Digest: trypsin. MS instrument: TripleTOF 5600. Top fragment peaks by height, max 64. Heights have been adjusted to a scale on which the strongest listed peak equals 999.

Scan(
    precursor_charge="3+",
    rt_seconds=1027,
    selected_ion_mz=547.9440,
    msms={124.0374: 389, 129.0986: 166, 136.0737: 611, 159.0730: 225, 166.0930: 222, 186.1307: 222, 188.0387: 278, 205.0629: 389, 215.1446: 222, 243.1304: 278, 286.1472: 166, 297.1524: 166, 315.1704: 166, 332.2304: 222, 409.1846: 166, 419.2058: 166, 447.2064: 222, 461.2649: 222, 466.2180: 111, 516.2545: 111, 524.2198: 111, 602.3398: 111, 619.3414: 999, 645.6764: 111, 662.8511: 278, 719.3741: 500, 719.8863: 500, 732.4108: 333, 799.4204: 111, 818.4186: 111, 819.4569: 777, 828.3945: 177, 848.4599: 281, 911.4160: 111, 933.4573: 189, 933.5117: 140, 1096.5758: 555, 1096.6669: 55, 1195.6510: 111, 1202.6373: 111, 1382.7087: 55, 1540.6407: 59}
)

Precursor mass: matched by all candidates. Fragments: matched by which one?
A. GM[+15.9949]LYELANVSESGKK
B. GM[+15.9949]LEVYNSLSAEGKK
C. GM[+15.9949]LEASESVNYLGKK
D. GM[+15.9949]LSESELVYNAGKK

(B)
Looking at matched b and y ions, we get 5 for A, 11 for B, 5 for C and 4 for D.

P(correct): 0.99
Peak labels: 332.2304 (y3); 461.2649 (y4); 619.3414 (y6); 732.4108 (y7); 819.4569 (y8); 933.5117 (y9); 1096.5758 (y10); 1195.6510 (y11); 662.8511 (y12(2+)); 719.3741 (y13(2+)); 205.0629 (b2); 136.0737 (immonium Y)